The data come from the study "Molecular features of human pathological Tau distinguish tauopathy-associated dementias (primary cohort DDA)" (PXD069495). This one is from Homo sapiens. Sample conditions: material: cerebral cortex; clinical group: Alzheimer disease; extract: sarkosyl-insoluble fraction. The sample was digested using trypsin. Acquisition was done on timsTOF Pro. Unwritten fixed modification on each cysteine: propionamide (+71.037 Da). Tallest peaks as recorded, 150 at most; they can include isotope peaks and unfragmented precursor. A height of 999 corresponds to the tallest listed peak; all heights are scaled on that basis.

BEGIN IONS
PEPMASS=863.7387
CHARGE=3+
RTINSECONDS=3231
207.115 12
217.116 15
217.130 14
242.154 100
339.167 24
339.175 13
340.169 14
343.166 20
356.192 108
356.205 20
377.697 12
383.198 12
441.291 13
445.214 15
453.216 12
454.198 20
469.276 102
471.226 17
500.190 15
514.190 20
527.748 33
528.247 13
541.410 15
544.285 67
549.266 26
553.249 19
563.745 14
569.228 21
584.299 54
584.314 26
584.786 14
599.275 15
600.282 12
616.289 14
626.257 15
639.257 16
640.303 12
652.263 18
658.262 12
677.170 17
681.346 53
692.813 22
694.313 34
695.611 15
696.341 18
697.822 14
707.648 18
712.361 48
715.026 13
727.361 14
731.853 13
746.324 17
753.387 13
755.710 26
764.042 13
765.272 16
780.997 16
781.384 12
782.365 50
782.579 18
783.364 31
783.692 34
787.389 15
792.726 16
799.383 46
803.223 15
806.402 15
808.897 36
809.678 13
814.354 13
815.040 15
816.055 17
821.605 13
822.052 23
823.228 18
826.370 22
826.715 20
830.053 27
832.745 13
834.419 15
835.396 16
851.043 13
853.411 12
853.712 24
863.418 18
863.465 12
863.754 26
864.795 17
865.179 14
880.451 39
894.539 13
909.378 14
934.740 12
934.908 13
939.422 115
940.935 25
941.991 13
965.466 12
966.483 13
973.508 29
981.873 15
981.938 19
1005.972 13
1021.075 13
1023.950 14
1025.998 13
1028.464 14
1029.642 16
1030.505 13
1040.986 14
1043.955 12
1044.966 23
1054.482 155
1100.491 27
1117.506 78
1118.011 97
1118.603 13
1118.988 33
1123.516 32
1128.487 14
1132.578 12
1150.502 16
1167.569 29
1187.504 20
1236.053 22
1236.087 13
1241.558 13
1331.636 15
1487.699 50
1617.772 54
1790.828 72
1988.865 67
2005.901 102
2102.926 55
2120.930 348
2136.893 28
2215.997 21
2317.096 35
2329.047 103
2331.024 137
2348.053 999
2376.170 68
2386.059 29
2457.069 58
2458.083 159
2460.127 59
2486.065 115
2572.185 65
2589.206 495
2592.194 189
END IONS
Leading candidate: IQNLDQSCQGTYICQAHGPWGK - almost certain
Mods: only the fixed ones
Calculated monoisotopic mass: 2588.1900 Da
Mass error: +1.6 ppm
Bond coverage: 15 of 21
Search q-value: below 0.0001
Species: Homo sapiens
Order not shown by the fragments: I1-Q2, Q9-Y12, Q15-A16, G21-K22
What each peak is:
| m/z | ion |
|---|---|
| 544.285 | y5 |
| 681.346 | y6 |
| 880.451 | y8 |
| 1054.482 | y9 |
| 527.748 | y9++ |
| 1167.569 | y10 |
| 808.897 | y14++ |
| 1790.828 | y15 |
| 939.422 | y16++ |
| 2005.901 | y17 |
| 2120.930 | y18 |
| 1117.506 | y19++ |
| 2348.053 | y20 |
| 242.154 | b2 |
| 356.192 | b3 |
| 469.276 | b4 |
| 584.299 | b5 |
| 712.361 | b6 |
| 799.383 | b7 |
| 2102.926 | b18 |
| 1100.491 | b19++ |
| 2386.059 | b20 |
| 1988.865 | y17-NH3 |
| 2215.997 | y19-H2O |
| 2331.024 | y20-NH3 |
| 2458.083 | y21-H2O |
| 339.167 | b3-NH3 |
| 781.384 | b7-H2O |
| 782.365 | b7-NH3 |
| 1241.558 | b11-H2O |
| 2589.206 | prec |
| 528.247 | y9++ isotope |
| 783.364 | b7-NH3 isotope |
| 1118.011 | y19++ isotope |